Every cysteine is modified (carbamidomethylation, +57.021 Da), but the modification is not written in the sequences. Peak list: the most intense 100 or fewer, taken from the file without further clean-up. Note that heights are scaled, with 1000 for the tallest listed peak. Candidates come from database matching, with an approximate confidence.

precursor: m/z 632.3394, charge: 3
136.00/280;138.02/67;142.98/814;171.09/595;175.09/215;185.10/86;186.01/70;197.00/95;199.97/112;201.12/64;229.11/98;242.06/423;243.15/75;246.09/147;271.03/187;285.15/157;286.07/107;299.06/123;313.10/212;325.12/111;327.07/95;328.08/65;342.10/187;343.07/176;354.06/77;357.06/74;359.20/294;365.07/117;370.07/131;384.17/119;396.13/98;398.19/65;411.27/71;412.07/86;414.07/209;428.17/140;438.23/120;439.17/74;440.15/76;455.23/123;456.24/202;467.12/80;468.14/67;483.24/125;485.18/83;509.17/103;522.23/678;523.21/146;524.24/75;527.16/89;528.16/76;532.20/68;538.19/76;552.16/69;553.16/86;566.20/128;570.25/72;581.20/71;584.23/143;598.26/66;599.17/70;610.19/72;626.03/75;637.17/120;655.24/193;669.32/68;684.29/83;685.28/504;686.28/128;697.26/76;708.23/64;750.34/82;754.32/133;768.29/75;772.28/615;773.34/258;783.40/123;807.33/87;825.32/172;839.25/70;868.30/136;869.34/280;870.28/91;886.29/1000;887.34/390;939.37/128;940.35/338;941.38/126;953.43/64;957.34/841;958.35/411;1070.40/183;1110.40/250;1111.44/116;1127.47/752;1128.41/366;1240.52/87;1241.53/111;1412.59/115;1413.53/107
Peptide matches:
* AVAAGIGDIGLANSYYLAR (prob. 0.99)
Mods: none
Chemical formula: C85H135N23O26
Calculated mass: 1893.9949 Da
Intensity explained: 69%
Bonds covered: 16 of 18
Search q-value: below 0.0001
Observed mass: 1893.996 Da
Assignments:
mz,ion
136.00,immonium Y
142.98,a2
171.09,b2
175.09,y1
242.06,b3
246.09,y2
285.15,a4
313.10,b4
342.10,y3-NH3 or a5
359.20,y3
370.07,b5
455.23,a6
483.24,b6
522.23,y4
523.21,y4 iso1
637.17,b8-H2O
655.24,b8
669.32,y12-H2O 2+
685.28,y5
686.28,y5 iso1
750.34,b9-H2O
754.32,y6-H2O or y14-H2O 2+
768.29,b9
772.28,y6
773.34,y6 iso1
807.33,b10-H2O
825.32,b10 or b17 2+
868.30,y7-H2O
869.34,y7-NH3
870.28,y7-NH3 iso1
886.29,y7
887.34,y7 iso1
939.37,y8-H2O
940.35,y8-NH3
941.38,y8-NH3 iso1
957.34,y8
958.35,y8 iso1
1070.40,y9
1127.47,y10
1128.41,y10 iso1
1240.52,y11
1412.59,y13
1413.53,y13 iso1

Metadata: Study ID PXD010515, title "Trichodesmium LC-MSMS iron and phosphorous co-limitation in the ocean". In terms of species, the sample is from Trichodesmium erythraeum IMS101. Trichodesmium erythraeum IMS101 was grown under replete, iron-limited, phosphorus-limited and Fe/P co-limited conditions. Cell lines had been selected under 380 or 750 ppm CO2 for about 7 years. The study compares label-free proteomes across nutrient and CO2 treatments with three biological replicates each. Experimental condition: strain: IMS101. Proteolytic enzyme: trypsin. Instrument used: Orbitrap Fusion. MS2 resolution: low (0.5 m/z tolerance).